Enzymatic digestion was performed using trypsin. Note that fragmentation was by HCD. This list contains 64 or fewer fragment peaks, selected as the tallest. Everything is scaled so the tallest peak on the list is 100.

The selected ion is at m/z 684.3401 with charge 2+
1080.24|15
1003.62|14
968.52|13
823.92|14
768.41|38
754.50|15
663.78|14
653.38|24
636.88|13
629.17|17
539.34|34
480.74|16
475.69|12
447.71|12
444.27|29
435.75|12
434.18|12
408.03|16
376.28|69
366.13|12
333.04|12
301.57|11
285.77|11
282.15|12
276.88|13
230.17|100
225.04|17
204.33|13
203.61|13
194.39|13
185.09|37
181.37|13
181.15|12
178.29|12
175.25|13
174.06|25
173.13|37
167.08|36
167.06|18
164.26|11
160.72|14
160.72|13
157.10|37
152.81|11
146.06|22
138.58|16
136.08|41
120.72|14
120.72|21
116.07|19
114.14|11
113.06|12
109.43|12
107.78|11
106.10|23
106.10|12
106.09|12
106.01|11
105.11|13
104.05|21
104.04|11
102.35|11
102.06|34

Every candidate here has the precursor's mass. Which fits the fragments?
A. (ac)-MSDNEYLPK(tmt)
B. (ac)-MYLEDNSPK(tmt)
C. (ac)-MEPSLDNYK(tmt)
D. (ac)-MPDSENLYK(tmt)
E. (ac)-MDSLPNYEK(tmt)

C, i.e. (ac)-MEPSLDNYK(tmt).

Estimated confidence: high, 99%
Peak assignments: 230.17: tag ion; 376.28: y1; 136.08: imm. Y; 768.41: y4; 539.34: y2; 102.06: imm. E; 174.06: b1; 653.38: y3; 146.06: a1; 104.05: imm. M; 968.52: y6